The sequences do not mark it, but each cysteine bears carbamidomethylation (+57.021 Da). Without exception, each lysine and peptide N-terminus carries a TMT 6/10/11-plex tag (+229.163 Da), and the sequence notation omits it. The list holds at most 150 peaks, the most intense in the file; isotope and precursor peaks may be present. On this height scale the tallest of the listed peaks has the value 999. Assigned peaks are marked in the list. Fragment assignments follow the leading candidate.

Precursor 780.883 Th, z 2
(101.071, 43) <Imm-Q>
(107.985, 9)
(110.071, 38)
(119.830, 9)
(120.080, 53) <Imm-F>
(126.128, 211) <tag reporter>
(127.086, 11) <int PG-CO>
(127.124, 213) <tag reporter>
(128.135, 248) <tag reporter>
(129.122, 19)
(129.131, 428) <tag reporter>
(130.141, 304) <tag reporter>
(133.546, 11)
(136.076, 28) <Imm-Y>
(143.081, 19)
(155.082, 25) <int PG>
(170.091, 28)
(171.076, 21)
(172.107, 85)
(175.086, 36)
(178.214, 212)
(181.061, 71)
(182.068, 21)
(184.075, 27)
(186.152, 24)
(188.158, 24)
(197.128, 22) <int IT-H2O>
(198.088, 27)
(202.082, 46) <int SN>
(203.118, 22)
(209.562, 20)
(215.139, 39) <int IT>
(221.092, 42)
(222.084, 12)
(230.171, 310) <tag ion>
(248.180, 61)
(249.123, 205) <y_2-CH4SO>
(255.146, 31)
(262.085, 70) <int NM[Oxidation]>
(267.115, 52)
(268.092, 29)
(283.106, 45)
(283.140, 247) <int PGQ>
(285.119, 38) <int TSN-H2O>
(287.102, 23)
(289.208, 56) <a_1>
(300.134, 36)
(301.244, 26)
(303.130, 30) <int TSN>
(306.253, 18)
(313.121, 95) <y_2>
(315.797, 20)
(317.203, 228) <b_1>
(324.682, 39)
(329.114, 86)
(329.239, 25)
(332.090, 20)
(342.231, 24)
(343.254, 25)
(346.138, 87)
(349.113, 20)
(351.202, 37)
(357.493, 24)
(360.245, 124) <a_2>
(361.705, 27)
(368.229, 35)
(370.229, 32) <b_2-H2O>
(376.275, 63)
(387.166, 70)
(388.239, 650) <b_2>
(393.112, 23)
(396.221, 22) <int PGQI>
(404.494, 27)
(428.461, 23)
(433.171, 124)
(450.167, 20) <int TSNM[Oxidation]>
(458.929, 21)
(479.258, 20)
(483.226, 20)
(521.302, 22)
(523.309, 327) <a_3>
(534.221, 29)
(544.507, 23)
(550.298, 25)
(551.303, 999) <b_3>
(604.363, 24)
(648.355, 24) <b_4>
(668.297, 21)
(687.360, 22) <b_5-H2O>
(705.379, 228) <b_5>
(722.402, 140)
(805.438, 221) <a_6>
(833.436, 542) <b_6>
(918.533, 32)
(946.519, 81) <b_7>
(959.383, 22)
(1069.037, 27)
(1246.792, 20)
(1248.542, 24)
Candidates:
* SAYPGQITSNM[Oxidation]F [0.99]
Elemental formula: C66[13C]4H106N15[15N]O22S
Matched intensity: 72%
Protein match: Serine protease 1 (PRSS1, P00760)
Neutral mass: 1559.751 Da
Specificity: one end was not made by the enzyme
Stretches of unproven order: T8-N10, M11-F12

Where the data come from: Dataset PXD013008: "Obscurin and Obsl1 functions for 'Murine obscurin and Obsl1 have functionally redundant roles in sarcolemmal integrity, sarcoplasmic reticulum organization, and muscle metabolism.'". Sampled organism(s): Mus musculus. Sample conditions: run type: fraction series; material: soleus muscle. Proteolysis: trypsin. Which instrument and fragmentation? LTQ Orbitrap Elite and HCD.